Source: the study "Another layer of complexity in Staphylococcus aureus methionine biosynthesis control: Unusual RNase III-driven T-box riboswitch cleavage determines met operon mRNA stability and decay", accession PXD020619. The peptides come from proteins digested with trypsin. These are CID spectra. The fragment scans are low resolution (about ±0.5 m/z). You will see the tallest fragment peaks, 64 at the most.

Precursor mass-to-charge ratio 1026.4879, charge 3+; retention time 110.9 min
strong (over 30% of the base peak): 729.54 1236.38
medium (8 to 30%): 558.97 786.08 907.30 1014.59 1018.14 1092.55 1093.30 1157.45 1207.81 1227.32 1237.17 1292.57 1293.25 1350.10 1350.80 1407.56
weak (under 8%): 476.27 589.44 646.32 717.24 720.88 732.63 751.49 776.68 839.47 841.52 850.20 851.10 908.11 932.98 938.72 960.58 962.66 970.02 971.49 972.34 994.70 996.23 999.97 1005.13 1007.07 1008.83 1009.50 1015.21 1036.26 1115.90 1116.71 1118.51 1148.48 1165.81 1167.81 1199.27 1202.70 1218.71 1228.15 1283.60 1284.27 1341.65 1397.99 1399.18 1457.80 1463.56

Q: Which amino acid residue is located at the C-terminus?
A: R, arginine.

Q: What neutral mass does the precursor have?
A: It comes to 3076.442 Da, via (m/z − 1.00728) × 3.

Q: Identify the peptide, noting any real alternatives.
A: YTNDLGTEIEEIEIPEDHLDR[Label:13C(6)15N(4)]AEEAR[Label:13C(6)15N(4)] (prob. 0.99)

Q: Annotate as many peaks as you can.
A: 476.27: b4-H2O | 558.97: y9 2+ | 646.32: b6-H2O | 729.54: y12 2+ | 751.49: y6 | 786.08: y13 2+ | 907.30: y15 2+ | 971.49: y16 2+ | 1036.26: y17 2+ | 1092.55: y18 2+ | 1116.71: y9 | 1118.51: b10-H2O | 1157.45: y19 2+ | 1207.81: y20 2+ | 1227.32: y21-H2O 2+ | 1236.38: y21 2+ | 1292.57: y22 2+ | 1350.10: y23 2+ | 1407.56: y24 2+

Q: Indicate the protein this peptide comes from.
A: Elongation factor G (fusA, A6QEJ9), residues 186 to 211.